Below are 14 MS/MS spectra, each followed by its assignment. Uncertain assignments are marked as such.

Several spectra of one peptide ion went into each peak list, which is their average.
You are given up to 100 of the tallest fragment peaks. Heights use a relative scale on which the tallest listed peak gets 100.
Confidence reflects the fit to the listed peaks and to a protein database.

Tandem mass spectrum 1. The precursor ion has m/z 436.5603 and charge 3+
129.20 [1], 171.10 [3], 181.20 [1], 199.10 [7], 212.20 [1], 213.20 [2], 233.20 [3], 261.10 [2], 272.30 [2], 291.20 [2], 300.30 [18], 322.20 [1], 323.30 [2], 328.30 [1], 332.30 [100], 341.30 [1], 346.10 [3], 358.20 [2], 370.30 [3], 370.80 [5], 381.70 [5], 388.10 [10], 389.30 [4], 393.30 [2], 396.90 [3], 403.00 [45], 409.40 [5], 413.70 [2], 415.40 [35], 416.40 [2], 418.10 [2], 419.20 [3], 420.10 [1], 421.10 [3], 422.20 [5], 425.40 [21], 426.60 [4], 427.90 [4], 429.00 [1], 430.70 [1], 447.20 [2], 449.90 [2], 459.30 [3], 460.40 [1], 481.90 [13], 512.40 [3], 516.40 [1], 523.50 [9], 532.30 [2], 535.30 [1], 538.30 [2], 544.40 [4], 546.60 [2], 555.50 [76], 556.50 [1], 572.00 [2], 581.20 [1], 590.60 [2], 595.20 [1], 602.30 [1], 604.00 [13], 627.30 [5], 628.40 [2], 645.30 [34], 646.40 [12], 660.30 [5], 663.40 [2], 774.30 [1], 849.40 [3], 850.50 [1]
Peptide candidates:
  TPFIADM[+15.9949]KPSGK - 0.99
Modified residues: oxidation on M7 | Backbone bonds with an ion: 7 of 11
Assigned peaks: 291.20 is y3 | 388.10 is y4 | 663.40 is y6 | 332.30 is y6^2+ | 849.40 is y8 | 425.40 is y8^2+ | 481.90 is y9^2+ | 555.50 is y10^2+ | 604.00 is y11^2+ | 403.00 is y11^3+ | 199.10 is b2 | 346.10 is b3 | 459.30 is b4 | 645.30 is b6 | 627.30 is b6-H2O | 171.10 is a2 | 460.40 is b4 isotope | 628.40 is b6-H2O isotope | 646.40 is b6 isotope | 850.50 is y8 isotope

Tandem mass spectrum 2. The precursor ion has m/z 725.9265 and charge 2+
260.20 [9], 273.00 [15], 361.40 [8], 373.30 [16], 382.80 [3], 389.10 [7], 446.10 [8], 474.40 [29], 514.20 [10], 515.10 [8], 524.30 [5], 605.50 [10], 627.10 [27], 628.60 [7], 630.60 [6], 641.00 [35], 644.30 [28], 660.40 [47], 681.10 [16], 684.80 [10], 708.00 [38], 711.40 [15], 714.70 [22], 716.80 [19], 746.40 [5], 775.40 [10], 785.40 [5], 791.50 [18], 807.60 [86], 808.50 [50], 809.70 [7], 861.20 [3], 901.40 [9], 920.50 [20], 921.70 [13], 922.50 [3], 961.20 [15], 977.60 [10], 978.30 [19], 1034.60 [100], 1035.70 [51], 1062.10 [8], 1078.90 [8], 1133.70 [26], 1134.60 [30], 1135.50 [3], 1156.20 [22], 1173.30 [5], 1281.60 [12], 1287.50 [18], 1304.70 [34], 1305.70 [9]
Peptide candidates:
  VAFVNIFWTLLK - 0.99
Modified residues: none | Backbone bonds with an ion: 10 of 11
Assigned peaks: 260.20 is y2 | 373.30 is y3 | 474.40 is y4 | 660.40 is y5 | 807.60 is y6 | 920.50 is y7 | 1034.60 is y8 | 1133.70 is y9 | 641.00 is y10^2+ | 644.30 is b6 | 791.50 is b7 | 977.60 is b8 | 1304.70 is b11 | 514.20 is b5-NH3 | 716.80 is prec-H2O^2+ | 808.50 is y6 isotope | 1035.70 is y8 isotope | 1305.70 is b11 isotope

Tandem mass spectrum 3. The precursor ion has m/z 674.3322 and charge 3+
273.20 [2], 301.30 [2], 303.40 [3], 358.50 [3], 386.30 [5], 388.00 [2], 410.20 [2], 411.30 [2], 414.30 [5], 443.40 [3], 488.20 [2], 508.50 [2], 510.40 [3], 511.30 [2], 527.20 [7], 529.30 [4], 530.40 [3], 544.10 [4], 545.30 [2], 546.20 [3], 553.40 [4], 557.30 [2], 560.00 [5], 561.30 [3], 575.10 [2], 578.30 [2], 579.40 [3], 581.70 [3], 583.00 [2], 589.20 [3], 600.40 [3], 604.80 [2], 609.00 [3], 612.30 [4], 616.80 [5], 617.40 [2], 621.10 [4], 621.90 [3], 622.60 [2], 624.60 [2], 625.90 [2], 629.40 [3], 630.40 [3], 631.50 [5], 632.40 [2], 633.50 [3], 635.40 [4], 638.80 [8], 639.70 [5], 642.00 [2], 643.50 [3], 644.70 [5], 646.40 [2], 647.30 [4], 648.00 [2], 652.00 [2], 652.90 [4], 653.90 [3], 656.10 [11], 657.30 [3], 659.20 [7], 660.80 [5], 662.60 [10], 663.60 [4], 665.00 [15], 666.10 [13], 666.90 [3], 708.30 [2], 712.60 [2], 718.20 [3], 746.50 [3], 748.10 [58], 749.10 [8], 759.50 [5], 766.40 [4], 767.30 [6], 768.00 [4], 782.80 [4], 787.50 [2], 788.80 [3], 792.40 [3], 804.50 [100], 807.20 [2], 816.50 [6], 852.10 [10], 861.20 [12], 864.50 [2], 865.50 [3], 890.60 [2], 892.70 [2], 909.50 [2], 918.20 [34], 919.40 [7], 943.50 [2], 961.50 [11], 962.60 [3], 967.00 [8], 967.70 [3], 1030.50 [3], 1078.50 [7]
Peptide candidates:
  VSNILYDESDLQDPEKR - 0.99
Modified residues: none | Backbone bonds with an ion: 6 of 16
Assigned peaks: 529.30 is y4 | 748.10 is y12^2+ | 804.50 is y13^2+ | 861.20 is y14^2+ | 918.20 is y15^2+ | 961.50 is y16^2+ | 301.30 is b3 | 852.10 is y14-H2O^2+ | 273.20 is a3

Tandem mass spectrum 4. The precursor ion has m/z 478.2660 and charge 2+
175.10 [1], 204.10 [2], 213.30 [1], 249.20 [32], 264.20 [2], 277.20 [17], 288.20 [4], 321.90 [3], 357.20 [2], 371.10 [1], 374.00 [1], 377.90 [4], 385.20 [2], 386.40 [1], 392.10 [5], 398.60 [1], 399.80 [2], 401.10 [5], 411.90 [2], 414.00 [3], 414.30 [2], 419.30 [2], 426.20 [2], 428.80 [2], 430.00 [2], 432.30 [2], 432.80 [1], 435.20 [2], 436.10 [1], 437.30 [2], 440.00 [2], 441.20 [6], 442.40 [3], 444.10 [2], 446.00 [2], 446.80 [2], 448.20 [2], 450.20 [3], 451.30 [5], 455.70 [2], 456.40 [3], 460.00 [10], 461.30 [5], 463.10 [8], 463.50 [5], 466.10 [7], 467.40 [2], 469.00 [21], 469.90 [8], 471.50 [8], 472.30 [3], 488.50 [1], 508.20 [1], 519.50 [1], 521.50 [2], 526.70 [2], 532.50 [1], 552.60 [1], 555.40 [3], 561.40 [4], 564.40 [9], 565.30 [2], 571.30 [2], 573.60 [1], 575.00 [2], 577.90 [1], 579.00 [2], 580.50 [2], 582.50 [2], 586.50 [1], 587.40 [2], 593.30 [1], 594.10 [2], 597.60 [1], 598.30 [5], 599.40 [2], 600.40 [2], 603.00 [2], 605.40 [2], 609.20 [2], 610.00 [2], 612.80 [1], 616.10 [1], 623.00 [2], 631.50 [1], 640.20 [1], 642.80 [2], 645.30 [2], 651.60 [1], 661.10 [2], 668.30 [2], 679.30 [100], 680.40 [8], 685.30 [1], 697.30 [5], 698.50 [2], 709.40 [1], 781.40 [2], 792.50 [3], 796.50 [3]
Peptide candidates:
  YIDYLLR - 0.80
  YLDYLLR - 0.15
Assigned peaks under the best match: 288.20 is y2 | 564.40 is y4 | 679.30 is y5 | 792.50 is y6 | 277.20 is b2 | 392.10 is b3 | 668.30 is b5 | 781.40 is b6 | 249.20 is a2 | 469.00 is prec-H2O^2+ | 565.30 is y4 isotope | 680.40 is y5 isotope

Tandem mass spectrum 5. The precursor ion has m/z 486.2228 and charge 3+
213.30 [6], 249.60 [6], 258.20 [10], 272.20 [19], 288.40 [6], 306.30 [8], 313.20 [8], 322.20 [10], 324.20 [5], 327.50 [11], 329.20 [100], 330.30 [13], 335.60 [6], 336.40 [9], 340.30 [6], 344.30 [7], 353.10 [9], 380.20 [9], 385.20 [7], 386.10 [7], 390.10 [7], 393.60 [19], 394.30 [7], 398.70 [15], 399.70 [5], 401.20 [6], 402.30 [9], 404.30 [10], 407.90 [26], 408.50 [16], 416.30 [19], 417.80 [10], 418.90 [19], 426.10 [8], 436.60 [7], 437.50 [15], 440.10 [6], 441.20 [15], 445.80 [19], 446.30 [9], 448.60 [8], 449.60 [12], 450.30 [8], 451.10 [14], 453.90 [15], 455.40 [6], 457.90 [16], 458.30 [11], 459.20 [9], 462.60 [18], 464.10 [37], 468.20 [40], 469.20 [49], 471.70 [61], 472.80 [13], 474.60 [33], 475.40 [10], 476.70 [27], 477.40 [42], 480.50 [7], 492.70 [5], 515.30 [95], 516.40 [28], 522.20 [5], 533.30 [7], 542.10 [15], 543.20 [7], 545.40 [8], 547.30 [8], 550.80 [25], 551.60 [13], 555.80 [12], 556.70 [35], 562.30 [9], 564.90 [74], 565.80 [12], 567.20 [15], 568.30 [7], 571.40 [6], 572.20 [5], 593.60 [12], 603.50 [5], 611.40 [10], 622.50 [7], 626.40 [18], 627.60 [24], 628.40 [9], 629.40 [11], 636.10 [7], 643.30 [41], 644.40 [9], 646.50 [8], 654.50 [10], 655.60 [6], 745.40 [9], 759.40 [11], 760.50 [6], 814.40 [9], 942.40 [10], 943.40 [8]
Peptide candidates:
  SVHGWSC[+57.0215]QWGPR - 0.99
Modified residues: carbamidomethylation on C7 | Backbone bonds with an ion: 7 of 11
Assigned peaks: 272.20 is y2 | 329.20 is y3 | 515.30 is y4 | 643.30 is y5 | 402.30 is y6^2+ | 445.80 is y7^2+ | 324.20 is b3 | 814.40 is b7 | 407.90 is b7^2+ | 942.40 is b8 | 471.70 is b8^2+ | 564.90 is b9^2+ | 593.60 is b10^2+ | 567.20 is b5 or y9^2+ | 516.40 is y4 isotope | 644.40 is y5 isotope | 943.40 is b8 isotope

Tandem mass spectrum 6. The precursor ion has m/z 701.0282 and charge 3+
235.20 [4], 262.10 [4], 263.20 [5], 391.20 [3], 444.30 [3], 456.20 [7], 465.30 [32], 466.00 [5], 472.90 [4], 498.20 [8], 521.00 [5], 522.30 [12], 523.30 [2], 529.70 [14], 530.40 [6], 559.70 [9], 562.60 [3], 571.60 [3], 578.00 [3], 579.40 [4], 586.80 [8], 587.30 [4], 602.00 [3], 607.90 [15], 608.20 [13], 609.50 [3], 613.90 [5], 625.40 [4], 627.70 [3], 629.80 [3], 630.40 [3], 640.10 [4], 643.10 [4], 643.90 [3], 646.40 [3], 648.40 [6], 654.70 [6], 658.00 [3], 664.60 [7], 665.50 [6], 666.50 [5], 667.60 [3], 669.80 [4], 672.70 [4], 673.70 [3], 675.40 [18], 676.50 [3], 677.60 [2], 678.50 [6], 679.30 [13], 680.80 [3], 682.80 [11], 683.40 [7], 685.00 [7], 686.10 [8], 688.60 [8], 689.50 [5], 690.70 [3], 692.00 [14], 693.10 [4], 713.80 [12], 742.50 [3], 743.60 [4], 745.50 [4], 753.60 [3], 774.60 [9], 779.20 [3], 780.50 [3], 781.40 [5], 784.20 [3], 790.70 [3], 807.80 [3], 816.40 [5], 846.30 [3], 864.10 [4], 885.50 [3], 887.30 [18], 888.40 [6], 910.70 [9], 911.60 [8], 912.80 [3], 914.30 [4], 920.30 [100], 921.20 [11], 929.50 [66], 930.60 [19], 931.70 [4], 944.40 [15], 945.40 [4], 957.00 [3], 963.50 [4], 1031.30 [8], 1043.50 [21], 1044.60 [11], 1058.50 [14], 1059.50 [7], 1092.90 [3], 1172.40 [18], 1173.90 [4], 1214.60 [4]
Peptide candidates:
  YVPEGEVIGVEPSQELLDK - 0.99
Modified residues: none | Backbone bonds with an ion: 8 of 18
Assigned peaks: 262.10 is y2 | 745.50 is y6 | 929.50 is y8 | 465.30 is y8^2+ | 1058.50 is y9 | 529.70 is y9^2+ | 1214.60 is y11 | 607.90 is y11^2+ | 713.80 is y13^2+ | 263.20 is b2 | 675.40 is b6 | 887.30 is b8 | 944.40 is b9 | 1043.50 is b10 | 522.30 is b10^2+ | 1172.40 is b11 | 679.30 is b13^2+ | 920.30 is y17^2+ or b17^2+ | 676.50 is b6 isotope | 888.40 is b8 isotope | 930.60 is y8 isotope | 945.40 is b9 isotope | 1044.60 is b10 isotope | 1059.50 is y9 isotope

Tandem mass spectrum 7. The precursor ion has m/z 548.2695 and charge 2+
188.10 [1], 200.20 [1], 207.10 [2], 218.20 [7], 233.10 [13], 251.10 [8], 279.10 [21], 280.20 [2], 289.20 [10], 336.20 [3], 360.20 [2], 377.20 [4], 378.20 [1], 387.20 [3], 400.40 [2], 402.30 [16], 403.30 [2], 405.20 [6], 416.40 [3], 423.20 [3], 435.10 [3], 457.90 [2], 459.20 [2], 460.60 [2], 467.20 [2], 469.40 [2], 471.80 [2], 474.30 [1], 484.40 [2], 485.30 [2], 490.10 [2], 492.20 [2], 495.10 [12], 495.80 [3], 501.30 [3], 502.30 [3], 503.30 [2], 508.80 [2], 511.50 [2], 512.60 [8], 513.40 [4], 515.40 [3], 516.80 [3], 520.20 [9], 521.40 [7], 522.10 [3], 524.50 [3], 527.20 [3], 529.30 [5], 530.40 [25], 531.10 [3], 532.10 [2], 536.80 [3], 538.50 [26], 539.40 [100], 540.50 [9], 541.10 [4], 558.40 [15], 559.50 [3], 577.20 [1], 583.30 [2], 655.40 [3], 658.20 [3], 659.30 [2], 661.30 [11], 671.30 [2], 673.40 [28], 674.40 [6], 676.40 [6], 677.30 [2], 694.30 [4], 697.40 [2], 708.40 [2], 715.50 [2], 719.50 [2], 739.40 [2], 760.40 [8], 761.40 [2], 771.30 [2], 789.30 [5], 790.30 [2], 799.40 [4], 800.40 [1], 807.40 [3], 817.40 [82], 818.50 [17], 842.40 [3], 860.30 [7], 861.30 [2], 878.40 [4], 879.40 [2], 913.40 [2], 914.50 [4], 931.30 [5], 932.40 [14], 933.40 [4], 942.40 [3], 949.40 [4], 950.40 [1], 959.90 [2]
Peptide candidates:
  YDGSDGVLAAK - 0.99
Modified residues: none | Backbone bonds with an ion: 10 of 10
Assigned peaks: 218.20 is y2 | 289.20 is y3 | 402.30 is y4 | 501.30 is y5 | 558.40 is y6 | 673.40 is y7 | 760.40 is y8 | 817.40 is y9 | 932.40 is y10 | 279.10 is b2 | 336.20 is b3 | 423.20 is b4 | 694.30 is b7 | 807.40 is b8 | 878.40 is b9 | 949.40 is b10 | 655.40 is y7-H2O | 799.40 is y9-H2O | 914.50 is y10-H2O | 405.20 is b4-H2O | 520.20 is b5-H2O | 789.30 is b8-H2O | 860.30 is b9-H2O | 251.10 is a2 | 539.40 is prec-H2O^2+ | 403.30 is y4 isotope | 559.50 is y6 isotope | 674.40 is y7 isotope | 761.40 is y8 isotope | 790.30 is b8-H2O isotope | 818.50 is y9 isotope | 861.30 is b9-H2O isotope | 879.40 is b9 isotope | 933.40 is y10 isotope | 950.40 is b10 isotope

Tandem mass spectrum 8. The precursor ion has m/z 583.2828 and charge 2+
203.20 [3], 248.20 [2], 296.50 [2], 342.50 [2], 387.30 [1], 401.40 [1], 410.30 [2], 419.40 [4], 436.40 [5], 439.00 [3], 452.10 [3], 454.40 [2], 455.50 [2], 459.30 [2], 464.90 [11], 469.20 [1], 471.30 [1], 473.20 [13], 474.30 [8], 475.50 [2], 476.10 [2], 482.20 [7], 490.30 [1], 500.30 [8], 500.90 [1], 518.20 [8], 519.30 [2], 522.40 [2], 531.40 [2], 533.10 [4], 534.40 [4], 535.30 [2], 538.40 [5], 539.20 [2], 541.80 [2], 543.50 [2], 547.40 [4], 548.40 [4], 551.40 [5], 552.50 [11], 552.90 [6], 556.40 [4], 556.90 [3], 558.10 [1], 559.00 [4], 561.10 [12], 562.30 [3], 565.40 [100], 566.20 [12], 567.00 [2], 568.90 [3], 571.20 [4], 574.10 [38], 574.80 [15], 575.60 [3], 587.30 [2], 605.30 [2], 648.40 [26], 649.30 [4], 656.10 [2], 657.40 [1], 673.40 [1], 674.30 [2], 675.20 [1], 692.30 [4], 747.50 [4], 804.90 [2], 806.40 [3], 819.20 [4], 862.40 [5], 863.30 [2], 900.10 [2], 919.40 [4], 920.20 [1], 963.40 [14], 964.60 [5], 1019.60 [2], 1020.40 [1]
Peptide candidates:
  TTTDVSSPETK - 0.99
Modified residues: none | Backbone bonds with an ion: 6 of 10
Assigned peaks: 561.10 is y5 | 648.40 is y6 | 747.50 is y7 | 862.40 is y8 | 963.40 is y9 | 203.20 is b2 | 518.20 is b5 | 605.30 is b6 | 692.30 is b7 | 473.20 is y9-H2O^2+ | 500.30 is b5-H2O | 674.30 is b7-H2O | 574.10 is prec-H2O^2+ | 519.30 is b5 isotope | 649.30 is y6 isotope | 675.20 is b7-H2O isotope | 863.30 is y8 isotope | 964.60 is y9 isotope

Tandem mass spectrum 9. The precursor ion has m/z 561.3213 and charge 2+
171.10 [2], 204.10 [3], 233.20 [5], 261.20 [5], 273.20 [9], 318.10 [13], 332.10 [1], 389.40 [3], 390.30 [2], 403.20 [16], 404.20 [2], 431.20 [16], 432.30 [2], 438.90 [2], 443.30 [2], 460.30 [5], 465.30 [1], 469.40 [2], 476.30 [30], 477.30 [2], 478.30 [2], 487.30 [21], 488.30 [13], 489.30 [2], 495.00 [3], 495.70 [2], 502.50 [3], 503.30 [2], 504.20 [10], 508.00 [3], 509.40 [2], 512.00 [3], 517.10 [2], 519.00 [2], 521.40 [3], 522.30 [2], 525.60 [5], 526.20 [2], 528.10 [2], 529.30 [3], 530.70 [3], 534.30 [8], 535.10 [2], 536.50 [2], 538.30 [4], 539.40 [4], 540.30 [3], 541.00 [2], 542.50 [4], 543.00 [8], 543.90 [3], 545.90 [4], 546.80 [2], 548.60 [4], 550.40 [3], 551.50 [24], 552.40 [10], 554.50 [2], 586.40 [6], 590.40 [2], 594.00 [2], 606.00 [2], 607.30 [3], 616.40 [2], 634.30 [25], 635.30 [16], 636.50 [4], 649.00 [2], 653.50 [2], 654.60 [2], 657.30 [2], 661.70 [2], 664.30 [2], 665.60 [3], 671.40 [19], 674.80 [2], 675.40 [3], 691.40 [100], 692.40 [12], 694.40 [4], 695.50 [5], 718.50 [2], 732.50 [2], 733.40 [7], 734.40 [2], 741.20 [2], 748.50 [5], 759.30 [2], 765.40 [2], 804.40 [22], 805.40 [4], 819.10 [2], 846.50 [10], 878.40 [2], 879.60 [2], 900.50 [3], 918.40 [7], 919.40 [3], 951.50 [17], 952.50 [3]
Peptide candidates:
  VAFIGFPSVGK - 0.99
Modified residues: none | Backbone bonds with an ion: 7 of 10
Assigned peaks: 204.10 is y2 | 487.30 is y5 | 634.30 is y6 | 691.40 is y7 | 804.40 is y8 | 951.50 is y9 | 476.30 is y9^2+ | 318.10 is b3 | 431.20 is b4 | 732.50 is b7 | 918.40 is b9 | 900.50 is b9-H2O | 403.20 is a4 | 607.30 is a6 | 432.30 is b4 isotope | 692.40 is y7 isotope | 805.40 is y8 isotope | 919.40 is b9 isotope | 952.50 is y9 isotope

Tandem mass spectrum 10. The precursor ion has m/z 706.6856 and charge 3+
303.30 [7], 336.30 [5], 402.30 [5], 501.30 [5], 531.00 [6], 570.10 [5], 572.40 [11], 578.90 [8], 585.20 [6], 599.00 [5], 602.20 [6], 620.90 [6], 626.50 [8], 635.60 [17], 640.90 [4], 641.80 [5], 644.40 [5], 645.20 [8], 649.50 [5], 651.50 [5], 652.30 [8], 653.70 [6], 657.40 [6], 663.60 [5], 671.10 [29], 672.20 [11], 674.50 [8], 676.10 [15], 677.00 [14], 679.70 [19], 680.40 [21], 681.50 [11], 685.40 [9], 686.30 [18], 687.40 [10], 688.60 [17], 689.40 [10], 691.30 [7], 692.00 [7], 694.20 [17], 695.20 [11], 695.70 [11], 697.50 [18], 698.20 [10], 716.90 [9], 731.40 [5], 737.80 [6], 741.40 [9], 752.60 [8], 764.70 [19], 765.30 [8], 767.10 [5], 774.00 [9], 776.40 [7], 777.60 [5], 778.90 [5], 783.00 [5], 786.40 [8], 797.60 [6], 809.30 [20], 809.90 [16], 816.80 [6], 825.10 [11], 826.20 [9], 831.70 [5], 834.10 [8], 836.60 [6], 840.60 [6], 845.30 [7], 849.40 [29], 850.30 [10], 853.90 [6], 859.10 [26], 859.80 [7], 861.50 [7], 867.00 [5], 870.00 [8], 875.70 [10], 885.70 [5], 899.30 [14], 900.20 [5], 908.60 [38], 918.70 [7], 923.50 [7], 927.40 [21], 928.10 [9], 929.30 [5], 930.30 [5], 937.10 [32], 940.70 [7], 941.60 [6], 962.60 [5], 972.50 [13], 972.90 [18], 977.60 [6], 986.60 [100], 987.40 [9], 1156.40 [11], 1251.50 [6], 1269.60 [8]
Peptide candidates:
  TYASSM[+15.9949]ELQELYNAVVGVK - 0.90
Modified residues: oxidation on M6 | Backbone bonds with an ion: 12 of 18
Assigned peaks: 402.30 is y4 | 501.30 is y5 | 572.40 is y6 | 686.30 is y7 | 849.40 is y8 | 962.60 is y9 | 731.40 is y13^2+ | 927.40 is y17^2+ | 899.30 is b8 | 1156.40 is b10 | 578.90 is b10^2+ | 1269.60 is b11 | 716.90 is b12^2+ | 774.00 is b13^2+ | 809.30 is b14^2+ | 859.10 is b15^2+ | 908.60 is b16^2+ | 937.10 is b17^2+ | 986.60 is b18^2+ | 1251.50 is b11-H2O | 687.40 is y7 isotope | 850.30 is y8 isotope | 900.20 is b8 isotope

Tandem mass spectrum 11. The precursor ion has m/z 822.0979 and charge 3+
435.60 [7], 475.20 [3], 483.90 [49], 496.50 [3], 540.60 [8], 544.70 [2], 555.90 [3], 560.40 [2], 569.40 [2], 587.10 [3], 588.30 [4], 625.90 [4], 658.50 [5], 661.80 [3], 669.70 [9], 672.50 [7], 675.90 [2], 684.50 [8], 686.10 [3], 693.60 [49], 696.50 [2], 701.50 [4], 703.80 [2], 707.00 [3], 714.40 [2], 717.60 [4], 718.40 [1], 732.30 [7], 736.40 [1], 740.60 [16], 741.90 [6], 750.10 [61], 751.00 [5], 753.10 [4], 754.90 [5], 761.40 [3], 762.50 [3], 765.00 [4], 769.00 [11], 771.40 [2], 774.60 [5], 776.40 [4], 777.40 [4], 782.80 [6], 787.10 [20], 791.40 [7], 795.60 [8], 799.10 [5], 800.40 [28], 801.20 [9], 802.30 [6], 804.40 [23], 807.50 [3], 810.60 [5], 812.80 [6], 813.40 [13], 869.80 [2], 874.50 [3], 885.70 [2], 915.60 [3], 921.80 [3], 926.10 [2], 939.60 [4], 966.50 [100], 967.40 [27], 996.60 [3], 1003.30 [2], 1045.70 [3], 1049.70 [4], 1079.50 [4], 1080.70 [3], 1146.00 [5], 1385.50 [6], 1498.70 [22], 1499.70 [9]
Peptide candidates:
  TAATSTLAAQQGANVLPPNAPESVR - 0.90
Modified residues: none | Backbone bonds with an ion: 5 of 24
Assigned peaks: 658.50 is y6 | 966.50 is y9 | 483.90 is y9^2+ | 1079.50 is y10 | 540.60 is y10^2+ | 874.50 is y17^2+ | 693.60 is b15^2+ | 1498.70 is b16 | 750.10 is b16^2+ | 939.60 is b20^2+ | 569.40 is y5-H2O | 684.50 is b15-H2O^2+ | 967.40 is y9 isotope | 1080.70 is y10 isotope | 1499.70 is b16 isotope

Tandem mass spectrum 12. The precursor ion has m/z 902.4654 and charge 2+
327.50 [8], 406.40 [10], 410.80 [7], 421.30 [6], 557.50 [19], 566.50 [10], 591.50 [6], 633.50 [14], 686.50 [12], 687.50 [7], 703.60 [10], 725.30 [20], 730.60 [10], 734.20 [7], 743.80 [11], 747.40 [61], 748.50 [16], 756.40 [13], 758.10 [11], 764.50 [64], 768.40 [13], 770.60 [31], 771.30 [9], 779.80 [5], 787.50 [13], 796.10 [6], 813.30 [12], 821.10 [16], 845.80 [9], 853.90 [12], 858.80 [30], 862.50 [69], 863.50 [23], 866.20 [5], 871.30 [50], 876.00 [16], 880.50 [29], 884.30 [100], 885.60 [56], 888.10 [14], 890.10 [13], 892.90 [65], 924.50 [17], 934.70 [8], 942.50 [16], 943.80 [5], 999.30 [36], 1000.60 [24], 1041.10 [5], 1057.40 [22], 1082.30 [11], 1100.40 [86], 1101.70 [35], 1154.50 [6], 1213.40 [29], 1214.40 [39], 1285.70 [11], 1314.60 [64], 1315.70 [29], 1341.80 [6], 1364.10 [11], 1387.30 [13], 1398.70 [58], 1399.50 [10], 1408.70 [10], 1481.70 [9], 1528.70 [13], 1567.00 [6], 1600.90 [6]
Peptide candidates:
  YLNVTLTHDNNITTGK - 0.99
Modified residues: none | Backbone bonds with an ion: 12 of 15
Assigned peaks: 406.40 is y4 | 633.50 is y6 | 747.40 is y7 | 862.50 is y8 | 999.30 is y9 | 1100.40 is y10 | 1213.40 is y11 | 1314.60 is y12 | 764.50 is y14^2+ | 821.10 is y15^2+ | 591.50 is b5 | 942.50 is b8 | 1057.40 is b9 | 1285.70 is b11 | 1398.70 is b12 | 1600.90 is b14 | 686.50 is b6-H2O | 787.50 is b7-H2O | 924.50 is b8-H2O | 1154.50 is b10-NH3 | 1481.70 is b13-H2O | 748.50 is y7 isotope | 863.50 is y8 isotope | 1315.70 is y12 isotope | 1399.50 is b12 isotope

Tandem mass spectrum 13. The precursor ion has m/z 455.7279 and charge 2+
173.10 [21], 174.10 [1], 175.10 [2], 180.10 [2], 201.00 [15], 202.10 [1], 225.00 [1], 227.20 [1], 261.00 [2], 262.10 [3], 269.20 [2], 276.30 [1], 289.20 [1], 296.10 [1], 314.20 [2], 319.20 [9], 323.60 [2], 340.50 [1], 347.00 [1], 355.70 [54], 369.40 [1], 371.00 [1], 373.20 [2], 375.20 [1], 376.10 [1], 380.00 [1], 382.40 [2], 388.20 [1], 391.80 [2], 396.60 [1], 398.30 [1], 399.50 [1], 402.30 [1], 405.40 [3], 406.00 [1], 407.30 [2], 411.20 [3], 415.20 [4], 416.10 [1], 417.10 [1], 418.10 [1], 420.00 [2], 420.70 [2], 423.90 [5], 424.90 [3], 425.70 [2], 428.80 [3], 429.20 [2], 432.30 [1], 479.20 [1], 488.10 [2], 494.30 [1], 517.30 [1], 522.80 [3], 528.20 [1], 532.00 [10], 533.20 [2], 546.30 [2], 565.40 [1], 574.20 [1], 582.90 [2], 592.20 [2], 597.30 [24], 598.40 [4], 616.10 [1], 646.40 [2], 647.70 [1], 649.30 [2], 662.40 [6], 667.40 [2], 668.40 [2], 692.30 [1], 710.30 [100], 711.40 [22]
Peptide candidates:
  TVLM[+15.9949]MGSR - 0.80
  TVLMM[+15.9949]GSR - 0.15
Assigned peaks under the best match: 175.10 is y1 | 262.10 is y2 | 319.20 is y3 | 597.30 is y5 | 710.30 is y6 | 355.70 is y6^2+ | 201.00 is b2 | 314.20 is b3 | 592.20 is b5 | 173.10 is a2 | 598.40 is y5 isotope | 711.40 is y6 isotope

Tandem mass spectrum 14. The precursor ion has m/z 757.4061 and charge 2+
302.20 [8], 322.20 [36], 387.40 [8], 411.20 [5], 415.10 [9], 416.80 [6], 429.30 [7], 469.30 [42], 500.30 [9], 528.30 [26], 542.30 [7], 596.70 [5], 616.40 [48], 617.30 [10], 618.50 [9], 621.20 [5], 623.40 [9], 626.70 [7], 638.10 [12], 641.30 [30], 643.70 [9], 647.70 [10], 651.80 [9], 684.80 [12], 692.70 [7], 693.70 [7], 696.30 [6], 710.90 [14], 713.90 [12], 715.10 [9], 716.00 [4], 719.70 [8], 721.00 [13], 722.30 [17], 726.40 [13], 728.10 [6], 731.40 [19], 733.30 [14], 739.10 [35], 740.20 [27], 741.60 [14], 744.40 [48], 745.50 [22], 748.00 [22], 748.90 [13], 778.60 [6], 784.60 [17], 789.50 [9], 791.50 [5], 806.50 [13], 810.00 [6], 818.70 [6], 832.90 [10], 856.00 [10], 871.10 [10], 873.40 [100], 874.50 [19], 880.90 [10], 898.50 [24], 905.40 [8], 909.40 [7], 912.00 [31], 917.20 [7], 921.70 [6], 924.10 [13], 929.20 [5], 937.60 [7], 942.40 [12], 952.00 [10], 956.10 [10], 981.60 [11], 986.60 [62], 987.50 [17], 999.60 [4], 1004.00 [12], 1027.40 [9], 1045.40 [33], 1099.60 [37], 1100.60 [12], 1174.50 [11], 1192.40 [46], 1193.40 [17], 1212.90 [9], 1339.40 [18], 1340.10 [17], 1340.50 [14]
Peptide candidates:
  VSDILIEQFFFR - 0.99
Modified residues: none | Backbone bonds with an ion: 8 of 11
Assigned peaks: 322.20 is y2 | 469.30 is y3 | 616.40 is y4 | 744.40 is y5 | 873.40 is y6 | 986.60 is y7 | 1099.60 is y8 | 1212.90 is y9 | 302.20 is b3 | 415.10 is b4 | 528.30 is b5 | 641.30 is b6 | 898.50 is b8 | 1045.40 is b9 | 1192.40 is b10 | 726.40 is y5-H2O | 623.40 is b6-H2O | 1174.50 is b10-H2O | 500.30 is a5 | 617.30 is y4 isotope | 745.50 is y5 isotope | 874.50 is y6 isotope | 987.50 is y7 isotope | 1100.60 is y8 isotope | 1193.40 is b10 isotope

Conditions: Sample origin: Schizosaccharomyces pombe. The technique used to fragment the peptides was CID. Fragment m/z values are accurate only to about 0.5.